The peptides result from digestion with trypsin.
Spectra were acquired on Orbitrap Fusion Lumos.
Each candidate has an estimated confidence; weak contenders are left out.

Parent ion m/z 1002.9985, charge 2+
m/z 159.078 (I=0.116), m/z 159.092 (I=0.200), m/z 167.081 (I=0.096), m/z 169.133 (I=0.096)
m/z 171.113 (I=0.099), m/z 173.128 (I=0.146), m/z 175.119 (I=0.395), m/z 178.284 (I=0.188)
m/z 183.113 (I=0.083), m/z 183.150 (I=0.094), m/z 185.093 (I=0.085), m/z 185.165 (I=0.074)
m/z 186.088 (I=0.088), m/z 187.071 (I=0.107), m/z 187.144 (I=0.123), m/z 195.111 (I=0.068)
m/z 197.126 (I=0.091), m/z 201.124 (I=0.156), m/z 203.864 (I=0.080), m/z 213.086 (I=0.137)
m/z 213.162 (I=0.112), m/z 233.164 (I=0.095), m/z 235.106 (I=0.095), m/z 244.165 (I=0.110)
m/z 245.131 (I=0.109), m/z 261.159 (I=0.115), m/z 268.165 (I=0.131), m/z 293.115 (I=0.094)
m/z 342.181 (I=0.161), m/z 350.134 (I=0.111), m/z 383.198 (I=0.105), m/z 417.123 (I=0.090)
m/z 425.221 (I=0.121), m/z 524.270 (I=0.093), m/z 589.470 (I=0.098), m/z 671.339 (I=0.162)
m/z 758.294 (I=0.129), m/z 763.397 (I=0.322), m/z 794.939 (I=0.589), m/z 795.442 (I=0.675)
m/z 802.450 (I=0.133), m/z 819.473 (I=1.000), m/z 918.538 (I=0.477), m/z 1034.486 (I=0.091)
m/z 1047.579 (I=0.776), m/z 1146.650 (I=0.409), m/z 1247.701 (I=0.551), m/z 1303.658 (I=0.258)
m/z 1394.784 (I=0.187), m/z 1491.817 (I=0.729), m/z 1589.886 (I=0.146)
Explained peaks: 159.08 (a2), 169.13 (int VP-CO), 171.11 (int LG), 173.13 (int TV-CO), 175.12 (y1), 183.11 (int TV-H2O), 185.09 (int DP-CO), 187.07 (b2), 195.11 (int PP), 197.13 (int VP), 201.12 (int TV), 213.09 (int DP), 268.17 (int PLG), 342.18 (int PPF), 417.12 (b4), 671.34 (int PPFTVE), 758.29 (b7), 794.94 (y14^2), 795.44 (y14^2 iso1), 802.45 (y7-NH3), 819.47 (y7), 918.54 (y8), 1047.58 (y9), 1146.65 (y10), 1247.70 (y11), 1491.82 (y13)
Sequence: ADDDPPFTVEVPLGTIYR
Chance of being right: 99%
PTMs: none
Elemental formula: C91H137N21O30
Monoisotopic mass: 2003.9840 Da
Precursor mass error: -0.8 ppm
Bond coverage: 9 of 17
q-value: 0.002
Residues the ladder does not order: A1-D2, P6-F7, P12-Y17